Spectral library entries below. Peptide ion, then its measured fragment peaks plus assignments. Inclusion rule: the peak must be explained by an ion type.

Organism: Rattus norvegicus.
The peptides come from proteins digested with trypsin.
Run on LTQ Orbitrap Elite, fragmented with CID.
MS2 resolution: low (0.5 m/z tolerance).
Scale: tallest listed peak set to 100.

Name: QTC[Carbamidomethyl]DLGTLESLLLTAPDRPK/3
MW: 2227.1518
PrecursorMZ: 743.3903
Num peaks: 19
488.12 21 b4-NH3
489.17 5 b4-NH3 13C
612.45 15 y5
613.39 6 y5 13C
657.44 10 b12-H2O++ or b6-H2O
667.41 10 y18+++
670.52 5 y12++
683.39 8 y6
714.02 6 b13-H2O++
723.14 8 b13++
727.20 12 y13++
777.66 14 y14++
784.44 11 y7
785.51 5 y7 13C
806.23 100 y15++
862.81 22 y16++
897.43 9 y8
920.29 18 y17++
1000.31 27 y18++ or b9-H2O
Estimated probability: 0.99